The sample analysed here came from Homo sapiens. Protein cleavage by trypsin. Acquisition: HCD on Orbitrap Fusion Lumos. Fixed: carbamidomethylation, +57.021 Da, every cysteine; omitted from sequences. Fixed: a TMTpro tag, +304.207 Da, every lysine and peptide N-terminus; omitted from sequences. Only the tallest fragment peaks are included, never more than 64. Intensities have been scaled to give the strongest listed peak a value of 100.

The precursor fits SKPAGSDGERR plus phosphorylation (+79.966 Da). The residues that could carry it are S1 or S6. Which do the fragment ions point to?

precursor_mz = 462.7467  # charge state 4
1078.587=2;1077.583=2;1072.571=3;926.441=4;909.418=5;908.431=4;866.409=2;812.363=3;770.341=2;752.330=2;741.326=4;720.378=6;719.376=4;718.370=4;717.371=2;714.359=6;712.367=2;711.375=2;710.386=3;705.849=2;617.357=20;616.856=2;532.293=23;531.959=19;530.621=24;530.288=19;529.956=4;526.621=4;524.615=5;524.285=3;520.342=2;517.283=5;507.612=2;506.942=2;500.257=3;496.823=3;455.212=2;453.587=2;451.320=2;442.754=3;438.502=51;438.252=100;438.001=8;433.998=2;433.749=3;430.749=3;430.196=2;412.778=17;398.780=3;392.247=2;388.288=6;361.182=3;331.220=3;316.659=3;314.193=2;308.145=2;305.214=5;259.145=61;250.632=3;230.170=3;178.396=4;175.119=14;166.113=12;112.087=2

b1 at 392.247, b2²⁺ at 412.778 and b4²⁺ at 496.823: consistent with S6, not with S1. S6 is the site: SKPAGS[Phospho]DGERR.

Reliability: confident, 99%
Marked peaks: 438.252 parent-H3PO4⁴⁺, 259.145 y4²⁺, 438.502 parent-H3PO4⁴⁺ 13C, 617.357 b7-H3PO4²⁺, 412.778 b2²⁺, 175.119 y1, 166.113 y2²⁺, 517.283 y4, 305.214 tag ion, 926.441 y9-H3PO4, 250.632 y4-NH3²⁺, 331.220 y2, 500.257 y4-NH3, 496.823 b4²⁺, 710.386 b9-H3PO4²⁺, 316.659 y5²⁺, 112.087 immonium R-NH3, 308.145 y5-NH3²⁺, 392.247 b1, 314.193 y2-NH3